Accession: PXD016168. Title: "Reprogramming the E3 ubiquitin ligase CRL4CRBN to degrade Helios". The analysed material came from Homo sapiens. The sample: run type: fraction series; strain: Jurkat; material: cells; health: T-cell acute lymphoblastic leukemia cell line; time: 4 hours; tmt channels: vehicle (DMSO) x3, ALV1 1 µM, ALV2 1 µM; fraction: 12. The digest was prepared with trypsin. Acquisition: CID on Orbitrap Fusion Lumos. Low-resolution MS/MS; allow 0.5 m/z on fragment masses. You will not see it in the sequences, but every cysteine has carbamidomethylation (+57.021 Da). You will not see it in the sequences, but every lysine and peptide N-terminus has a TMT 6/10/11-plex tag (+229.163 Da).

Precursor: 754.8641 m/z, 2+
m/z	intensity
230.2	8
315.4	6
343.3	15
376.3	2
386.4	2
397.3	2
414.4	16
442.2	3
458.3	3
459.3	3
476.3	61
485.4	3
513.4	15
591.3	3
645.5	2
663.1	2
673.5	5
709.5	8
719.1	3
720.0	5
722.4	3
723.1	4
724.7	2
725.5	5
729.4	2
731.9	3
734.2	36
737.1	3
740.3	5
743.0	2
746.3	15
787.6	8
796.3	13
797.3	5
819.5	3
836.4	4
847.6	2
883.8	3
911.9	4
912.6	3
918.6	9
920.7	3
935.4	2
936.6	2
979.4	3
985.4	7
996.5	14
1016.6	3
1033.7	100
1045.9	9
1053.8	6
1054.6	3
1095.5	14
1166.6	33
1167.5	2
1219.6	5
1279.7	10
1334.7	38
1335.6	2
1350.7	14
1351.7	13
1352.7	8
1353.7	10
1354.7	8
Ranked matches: {"LAVCNMDWDR": "99%"}
Mods: only the fixed ones
Elemental formula: C61[13C]4H102N17[15N]O19S2
Theoretical neutral mass: 1507.7115 Da
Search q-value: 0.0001
Organism: Homo sapiens
Measured neutral mass: 1507.714 Da
Explained peaks:
  1033.7 b7
  476.3 y3
  1334.7 b9
  1166.6 y9
  414.4 b2
  513.4 b3
  343.3 b1
  996.5 y7
  1095.5 y8
  918.6 b6
  787.6 b5
  315.4 a1
  673.5 b4
  1219.6 b8
  836.4 y6
  459.3 y3-NH3
  1016.6 b7-NH3
  591.3 y4
  722.4 y5
  458.3 y3-H2O
  979.4 y7-NH3
  485.4 a3
  819.5 y6-NH3
  397.3 b2-NH3
  386.4 a2
  1335.6 b9 isotope
  1167.5 y9 isotope
  645.5 a4